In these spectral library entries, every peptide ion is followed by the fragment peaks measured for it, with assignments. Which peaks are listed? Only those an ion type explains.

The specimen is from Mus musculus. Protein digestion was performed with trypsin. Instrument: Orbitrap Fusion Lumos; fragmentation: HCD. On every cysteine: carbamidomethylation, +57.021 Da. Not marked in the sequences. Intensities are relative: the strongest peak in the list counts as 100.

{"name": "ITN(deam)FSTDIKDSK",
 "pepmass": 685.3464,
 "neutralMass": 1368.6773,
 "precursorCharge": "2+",
 "data": [[120.081, 28, "imm(F)"], [129.102, 60, "y(1)-H2O+"], [147.112, 23, "y(1)+"], [187.143, 60, "a(2)+"], [215.138, 66, "b(2)+"], [234.144, 58, "y(2)+"], [235.107, 29, "internal-FS"], [312.155, 33, "b(3)-H2O+"], [330.164, 47, "b(3)+"], [477.267, 31, "y(4)+"], [520.768, 26, "y(9)++"], [578.286, 19, "y(10)++"], [590.351, 35, "y(5)+"], [628.805, 36, "y(11)++"], [806.424, 51, "y(7)+"], [893.459, 100, "y(8)+"], [1040.532, 49, "y(9)+"], [1136.557, 22, "b(10)+"], [1155.555, 81, "y(10)+"]]}
Confidence in the match: secure, 99%

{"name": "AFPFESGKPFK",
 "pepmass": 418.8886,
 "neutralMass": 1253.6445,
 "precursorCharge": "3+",
 "data": [[120.080, 100, "imm(F)"], [129.102, 38, "y(1)-H2O+"], [147.113, 11, "y(1)+"], [191.118, 57, "a(2)+"], [201.102, 30, "b(2)-H2O+"], [219.112, 6, "b(2)+"], [294.183, 8, "y(2)+"], [391.236, 29, "y(3)+"], [518.779, 6, "y(9)++"], [663.390, 17, "y(6)+"], [774.425, 8, "y(7)-H2O+"], [792.434, 19, "y(7)+"], [939.510, 18, "y(8)+"]]}
Confidence in the match: secure, 99%

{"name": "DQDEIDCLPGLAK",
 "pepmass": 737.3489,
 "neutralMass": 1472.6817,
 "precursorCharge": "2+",
 "data": [[129.101, 10, "y(1)-H2O+"], [147.112, 7, "y(1)+"], [216.098, 5, "a(2)+"], [218.149, 19, "y(2)+"], [226.081, 11, "b(2)-H2O+"], [227.065, 15, "b(2)-NH3+"], [244.092, 44, "b(2)+"], [245.076, 9, "internal-DE"], [268.165, 7, "internal-LPG"], [339.202, 9, "internal-PGLA"], [342.093, 14, "b(3)-NH3+"], [358.161, 5, "internal-DEI"], [359.119, 29, "b(3)+"], [388.256, 6, "y(4)+"], [389.148, 6, "internal-IDC"], [471.137, 12, "b(4)-NH3+"], [485.308, 100, "y(5)+"], [488.162, 24, "b(4)+"], [598.393, 13, "y(6)+"], [758.425, 22, "y(7)+"], [873.451, 65, "y(8)+"], [986.535, 36, "y(9)+"], [1115.576, 13, "y(10)+"], [1230.606, 26, "y(11)+"]]}
Confidence in the match: secure, 99%